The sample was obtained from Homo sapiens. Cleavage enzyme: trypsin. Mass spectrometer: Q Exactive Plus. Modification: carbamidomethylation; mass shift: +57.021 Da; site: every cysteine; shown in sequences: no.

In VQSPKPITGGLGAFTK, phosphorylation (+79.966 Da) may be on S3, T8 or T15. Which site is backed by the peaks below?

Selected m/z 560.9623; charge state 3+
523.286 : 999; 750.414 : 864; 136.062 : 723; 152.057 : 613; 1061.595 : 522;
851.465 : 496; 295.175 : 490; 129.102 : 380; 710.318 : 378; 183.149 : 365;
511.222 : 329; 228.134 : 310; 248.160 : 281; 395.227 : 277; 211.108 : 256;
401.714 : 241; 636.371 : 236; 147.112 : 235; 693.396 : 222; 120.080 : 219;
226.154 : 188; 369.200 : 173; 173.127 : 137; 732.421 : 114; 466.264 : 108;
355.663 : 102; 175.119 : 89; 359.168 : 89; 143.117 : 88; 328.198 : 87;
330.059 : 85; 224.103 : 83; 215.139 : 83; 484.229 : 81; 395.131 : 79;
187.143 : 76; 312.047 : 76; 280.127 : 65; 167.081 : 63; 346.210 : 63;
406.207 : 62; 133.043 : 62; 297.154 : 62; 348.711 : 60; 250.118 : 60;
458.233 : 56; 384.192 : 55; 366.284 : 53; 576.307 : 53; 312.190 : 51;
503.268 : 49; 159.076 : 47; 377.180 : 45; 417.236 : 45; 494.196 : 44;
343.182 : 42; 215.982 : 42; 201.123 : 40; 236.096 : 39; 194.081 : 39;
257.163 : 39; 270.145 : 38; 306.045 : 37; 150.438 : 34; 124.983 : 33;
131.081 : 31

Result: site S3, VQS[+79.9663]PKPITGGLGAFTK. b6^2+ at 359.168, y9 at 851.465 and y11 at 1061.595 will fit S3 but will not fit T8. Ion(s) y2 at 248.160, y8 at 750.414 and y9 at 851.465: match for S3, no match for T15.

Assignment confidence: secure
Labelled peaks: y1 +K 147.112, y2 +T 248.160, y3 +F 395.227, y4 +A 466.264, y5 +G 523.286, y6 +L 636.371, y7 +G 693.396, y8 +G 750.414, y9 +T 851.465, y11 +PI 1061.595, b2 +VQ 228.134, b3 +S[+79.9663] 395.131, b6^2+ +PKP 359.168, y1-H2O 129.102, b2-NH3 211.108, b3-H3PO4 297.154, internal TG-CO 131.081, internal TG 159.076, internal IT-CO 187.143, internal IT 215.139, internal PK 226.154, internal PIT 312.190, internal GAFT 377.180, F immonium 120.080